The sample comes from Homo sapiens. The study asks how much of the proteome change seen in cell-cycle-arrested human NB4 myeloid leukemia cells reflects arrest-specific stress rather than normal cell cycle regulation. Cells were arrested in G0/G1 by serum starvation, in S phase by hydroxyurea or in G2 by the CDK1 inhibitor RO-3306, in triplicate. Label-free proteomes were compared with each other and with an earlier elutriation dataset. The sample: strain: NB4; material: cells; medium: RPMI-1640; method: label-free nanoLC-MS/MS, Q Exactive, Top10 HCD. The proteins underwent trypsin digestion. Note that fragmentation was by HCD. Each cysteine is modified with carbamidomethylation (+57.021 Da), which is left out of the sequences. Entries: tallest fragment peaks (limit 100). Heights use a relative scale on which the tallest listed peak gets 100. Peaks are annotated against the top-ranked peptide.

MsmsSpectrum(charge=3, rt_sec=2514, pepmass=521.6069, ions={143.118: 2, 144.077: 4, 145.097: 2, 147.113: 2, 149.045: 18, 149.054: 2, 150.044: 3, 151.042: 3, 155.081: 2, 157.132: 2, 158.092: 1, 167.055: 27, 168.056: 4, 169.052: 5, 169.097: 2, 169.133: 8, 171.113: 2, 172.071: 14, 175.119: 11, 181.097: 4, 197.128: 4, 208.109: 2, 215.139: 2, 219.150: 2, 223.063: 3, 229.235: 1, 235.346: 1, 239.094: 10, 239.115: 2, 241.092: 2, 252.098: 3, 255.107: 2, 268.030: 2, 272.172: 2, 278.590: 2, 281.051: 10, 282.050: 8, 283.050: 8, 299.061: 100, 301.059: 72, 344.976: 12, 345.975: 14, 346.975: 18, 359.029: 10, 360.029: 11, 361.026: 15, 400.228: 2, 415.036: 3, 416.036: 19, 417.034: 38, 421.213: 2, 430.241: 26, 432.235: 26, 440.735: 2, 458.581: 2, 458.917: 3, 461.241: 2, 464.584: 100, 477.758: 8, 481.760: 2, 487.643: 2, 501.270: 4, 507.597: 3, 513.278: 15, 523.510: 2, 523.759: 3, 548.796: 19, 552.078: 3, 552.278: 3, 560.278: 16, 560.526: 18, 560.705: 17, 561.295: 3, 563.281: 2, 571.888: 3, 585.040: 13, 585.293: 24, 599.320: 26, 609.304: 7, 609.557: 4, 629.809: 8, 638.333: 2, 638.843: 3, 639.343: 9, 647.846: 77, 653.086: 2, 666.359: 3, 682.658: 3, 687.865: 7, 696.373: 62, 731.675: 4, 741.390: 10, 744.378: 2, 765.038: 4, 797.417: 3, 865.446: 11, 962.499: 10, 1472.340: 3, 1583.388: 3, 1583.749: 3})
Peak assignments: 175.119 [y1]; 272.172 [y2]; 430.241 [y4]; 741.390 [y7]; 477.758 [y9^2]; 513.278 [y10^2]; 548.796 [y11^2]; 599.320 [y12^2]; 647.846 [y13^2]; 432.235 [y13^3]; 696.373 [y14^2]; 464.584 [y14^3]; 172.071 [b1]; 609.304 [b6]; 158.092 [y1-NH3]; 440.735 [y8-NH3^2]; 638.843 [y13-H2O^2]; 687.865 [y14-NH3^2]; 252.098 [b2-NH3]; 144.077 [a1]
Best hit: [+43.0058]-QPPTAAGRPVDASPR
Confidence: 99%
Modified residues: carbamylation on the N-terminus | Molecular formula: C65H107N23O22 | Bond coverage: 10 of 14 | Organism: Homo sapiens